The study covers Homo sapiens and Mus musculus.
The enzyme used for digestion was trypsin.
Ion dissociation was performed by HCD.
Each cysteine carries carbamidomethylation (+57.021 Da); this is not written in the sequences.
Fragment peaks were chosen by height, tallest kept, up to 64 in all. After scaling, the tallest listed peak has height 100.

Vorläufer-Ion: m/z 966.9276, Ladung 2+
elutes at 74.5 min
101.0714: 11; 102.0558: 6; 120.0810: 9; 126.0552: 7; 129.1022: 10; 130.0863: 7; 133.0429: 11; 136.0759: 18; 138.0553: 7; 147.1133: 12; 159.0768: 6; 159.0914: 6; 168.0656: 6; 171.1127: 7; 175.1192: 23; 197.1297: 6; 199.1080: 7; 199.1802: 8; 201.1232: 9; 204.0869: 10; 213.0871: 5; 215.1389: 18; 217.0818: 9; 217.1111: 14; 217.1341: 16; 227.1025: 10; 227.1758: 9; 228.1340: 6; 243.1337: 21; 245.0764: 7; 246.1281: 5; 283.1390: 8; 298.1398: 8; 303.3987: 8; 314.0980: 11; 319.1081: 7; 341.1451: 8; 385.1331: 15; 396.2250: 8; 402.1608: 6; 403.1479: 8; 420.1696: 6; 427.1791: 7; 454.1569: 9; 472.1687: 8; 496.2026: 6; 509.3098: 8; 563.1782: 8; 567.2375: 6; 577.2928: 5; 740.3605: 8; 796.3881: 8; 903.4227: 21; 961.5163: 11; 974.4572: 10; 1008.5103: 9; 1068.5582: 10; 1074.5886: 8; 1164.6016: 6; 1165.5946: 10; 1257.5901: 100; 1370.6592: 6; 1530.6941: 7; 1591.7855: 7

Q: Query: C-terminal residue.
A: Residue: arginine (R).

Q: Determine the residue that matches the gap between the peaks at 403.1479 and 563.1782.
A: The interval measures 160.0303 and matches cysteine (C) with carbamidomethylation, residue mass 160.0306.

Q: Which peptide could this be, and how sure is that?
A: EDSACIPWAYYSTVDR 0.99

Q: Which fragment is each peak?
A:
1257.5901: y10
175.1192: y1
903.4227: y7
136.0759: imm(Y)
385.1331: b4-H2O
133.0429: imm(C(cam))
314.0980: b3-H2O
974.4572: y8
217.0818: a2
740.3605: y6
563.1782: b5
403.1479: b4
245.0764: b2
1530.6941: y12
319.1081: int SAC
159.0914: imm(W)
1370.6592: y11
102.0558: a1
577.2928: y5

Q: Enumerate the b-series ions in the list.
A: b2, b4 and b5.

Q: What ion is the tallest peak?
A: m/z 1257.5901 represents y10, namely the last 10 residues (PWAYYSTVDR), charge 1+.